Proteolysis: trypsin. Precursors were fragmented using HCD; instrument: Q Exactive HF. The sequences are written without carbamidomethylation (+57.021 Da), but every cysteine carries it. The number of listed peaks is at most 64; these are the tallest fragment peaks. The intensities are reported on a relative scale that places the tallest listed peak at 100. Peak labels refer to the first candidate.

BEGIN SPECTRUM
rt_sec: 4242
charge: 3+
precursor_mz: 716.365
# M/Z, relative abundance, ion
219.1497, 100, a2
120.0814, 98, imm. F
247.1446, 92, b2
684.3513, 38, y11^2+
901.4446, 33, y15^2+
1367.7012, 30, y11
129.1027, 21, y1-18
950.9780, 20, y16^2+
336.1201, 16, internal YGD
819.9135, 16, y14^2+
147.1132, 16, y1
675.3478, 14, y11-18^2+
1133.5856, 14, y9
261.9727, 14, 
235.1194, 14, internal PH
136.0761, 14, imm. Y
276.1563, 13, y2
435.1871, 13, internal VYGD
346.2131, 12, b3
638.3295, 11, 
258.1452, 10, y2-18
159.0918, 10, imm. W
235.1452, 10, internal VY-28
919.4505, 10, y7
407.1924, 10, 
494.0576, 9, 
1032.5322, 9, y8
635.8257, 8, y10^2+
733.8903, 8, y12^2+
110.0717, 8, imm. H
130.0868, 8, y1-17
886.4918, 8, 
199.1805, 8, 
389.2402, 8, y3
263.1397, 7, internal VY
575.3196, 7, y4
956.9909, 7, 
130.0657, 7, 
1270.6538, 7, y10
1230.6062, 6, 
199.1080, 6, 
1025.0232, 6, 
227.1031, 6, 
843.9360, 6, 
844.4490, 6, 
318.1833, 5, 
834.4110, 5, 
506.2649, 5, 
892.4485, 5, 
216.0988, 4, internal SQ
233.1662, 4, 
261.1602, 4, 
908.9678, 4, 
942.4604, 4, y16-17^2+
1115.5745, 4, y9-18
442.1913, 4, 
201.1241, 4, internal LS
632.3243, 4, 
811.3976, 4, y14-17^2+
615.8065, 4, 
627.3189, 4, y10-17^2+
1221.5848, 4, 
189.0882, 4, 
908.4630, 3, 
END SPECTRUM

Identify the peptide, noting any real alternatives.
VFVYGDVPHTLSQEWIEK, confident, 99%

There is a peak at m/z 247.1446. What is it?
That's b2 at m/z 247.1446, in other words the first 2 residues (VF), charge 1+.

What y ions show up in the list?
y1, y2, y3, y4, y7, y8, y9, y10, y11, y12, y14, y15 and y16.

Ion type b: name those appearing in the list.
b2 and b3.

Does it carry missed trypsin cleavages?
None.